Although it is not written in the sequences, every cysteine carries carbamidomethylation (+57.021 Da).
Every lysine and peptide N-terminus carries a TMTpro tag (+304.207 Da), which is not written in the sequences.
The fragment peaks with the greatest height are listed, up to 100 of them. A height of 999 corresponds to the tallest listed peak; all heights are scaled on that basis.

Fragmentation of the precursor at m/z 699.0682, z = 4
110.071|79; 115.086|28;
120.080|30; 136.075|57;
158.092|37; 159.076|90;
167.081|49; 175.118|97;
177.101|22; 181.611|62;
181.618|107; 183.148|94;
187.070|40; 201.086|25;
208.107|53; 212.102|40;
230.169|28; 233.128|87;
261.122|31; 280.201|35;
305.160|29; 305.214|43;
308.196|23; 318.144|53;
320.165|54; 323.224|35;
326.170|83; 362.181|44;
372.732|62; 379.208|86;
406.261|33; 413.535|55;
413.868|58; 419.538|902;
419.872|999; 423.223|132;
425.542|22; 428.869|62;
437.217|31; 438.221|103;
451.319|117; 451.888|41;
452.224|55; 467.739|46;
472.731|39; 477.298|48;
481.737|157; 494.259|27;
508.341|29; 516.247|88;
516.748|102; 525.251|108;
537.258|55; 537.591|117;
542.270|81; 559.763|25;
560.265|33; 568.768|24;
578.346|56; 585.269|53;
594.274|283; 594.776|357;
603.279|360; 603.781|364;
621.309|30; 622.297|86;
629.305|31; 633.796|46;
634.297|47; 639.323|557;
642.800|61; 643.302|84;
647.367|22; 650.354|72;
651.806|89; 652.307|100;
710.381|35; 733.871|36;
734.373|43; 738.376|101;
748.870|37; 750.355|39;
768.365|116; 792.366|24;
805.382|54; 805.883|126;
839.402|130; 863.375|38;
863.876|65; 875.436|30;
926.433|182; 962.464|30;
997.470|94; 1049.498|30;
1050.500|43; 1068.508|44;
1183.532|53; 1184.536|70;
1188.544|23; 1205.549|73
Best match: TATCHSSSS(ph)PPIDAASAEPYGFR (prob. 0.65); TATCHSSS(ph)SPPIDAASAEPYGFR (prob. 0.25); TATCHSS(ph)SSPPIDAASAEPYGFR (prob. 0.05)
Protein match: Microtubule-associated protein 1B (MAP1B, P46821)
Assigned peaks (best match): 639.323 (y5) | 603.781 (b9-98^2 isotope) | 603.279 (b9-98^2) | 926.433 (y8) | 481.737 (b6^2) | 423.223 (int PPID) | 839.402 (y7) | 768.365 (y6) | 525.251 (b7^2) | 438.221 (b5^2) | 516.748 (b7-18^2 isotope) | 738.376 (b4) | 652.307 (b10-98^2 isotope) | 175.118 (y1) | 997.470 (y9) | 651.806 (b10-98^2) | 516.247 (b7-18^2) | 379.208 (y3) | 622.297 (y5-17) | 326.170 (int PID) | 542.270 (y4) | 110.071 (Imm-H) | 1205.549 (b9-98) | 1184.536 (y11 isotope) | 863.876 (y16-18^2) | 136.075 (Imm-Y) | 578.346 (b3) | 320.165 (y5^2) | 1183.532 (y11) | 318.144 (int PYG) | 477.298 (b2) | 1068.508 (y10) | 362.181 (y3-17) | 305.214 (cleaved tag) | 1050.500 (y10-18) | 472.731 (b6-18^2) | 750.355 (y6-18) | 863.375 (b13^2) | 158.092 (y1-17) | 710.381 (a4) | 560.265 (b8-18^2 isotope) | 406.261 (b1) | 1049.498 (b7) | 875.436 (b5) | 120.080 (Imm-F) | 962.464 (b6) | 305.160 (y2-17) | 494.259 (int PPIDA) | 559.763 (b8-18^2) | 568.768 (b8^2) | 308.196 (int PPI)

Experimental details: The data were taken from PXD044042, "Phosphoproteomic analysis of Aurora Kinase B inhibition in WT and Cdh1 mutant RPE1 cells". Biological source: Homo sapiens. Peptides were generated by digestion with trypsin. Fragmentation by HCD; spectra measured on Orbitrap Eclipse.